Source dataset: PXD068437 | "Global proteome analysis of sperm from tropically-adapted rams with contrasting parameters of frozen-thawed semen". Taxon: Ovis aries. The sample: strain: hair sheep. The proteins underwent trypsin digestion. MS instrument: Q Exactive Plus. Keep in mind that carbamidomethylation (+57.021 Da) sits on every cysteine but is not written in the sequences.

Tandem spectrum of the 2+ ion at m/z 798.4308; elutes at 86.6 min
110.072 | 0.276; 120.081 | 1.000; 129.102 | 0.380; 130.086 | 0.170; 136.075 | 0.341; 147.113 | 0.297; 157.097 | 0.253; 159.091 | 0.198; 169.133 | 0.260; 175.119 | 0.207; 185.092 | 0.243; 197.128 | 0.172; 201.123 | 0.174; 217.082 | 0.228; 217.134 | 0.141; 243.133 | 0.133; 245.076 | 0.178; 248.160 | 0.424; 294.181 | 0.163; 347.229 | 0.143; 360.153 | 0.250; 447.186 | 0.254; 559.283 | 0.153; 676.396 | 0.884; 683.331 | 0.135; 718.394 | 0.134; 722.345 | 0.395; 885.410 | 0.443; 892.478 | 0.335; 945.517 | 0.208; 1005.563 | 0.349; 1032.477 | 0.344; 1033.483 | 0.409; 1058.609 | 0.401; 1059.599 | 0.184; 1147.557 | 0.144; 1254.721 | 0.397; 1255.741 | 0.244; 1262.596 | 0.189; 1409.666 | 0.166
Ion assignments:
147.11 y1
248.16 y2
347.23 y3
718.39 y6
945.52 y8
1058.61 y9
1254.72 y11
676.40 y12²⁺
245.08 b2
129.10 y1-H2O
130.09 y1-NH3
217.08 a2
294.18 internal PPV
Best candidate: DEPPVLNLEELVTK
Match confidence: high, 99%
Mods: none
Chemical formula: C71H118N16O25
Precursor mass error: +1.0 ppm
Backbone bonds with an ion: 8 of 13
Protein: Dynein axonemal intermediate chain 2 (JEQ12_002403, A0A6P3TLF9)
Position in protein: 534-547
Species: Ovis aries
Observed mass: 1594.847 Da
Residues the ladder does not order: D1-E2, P4-V5, N7-L8, E9-L11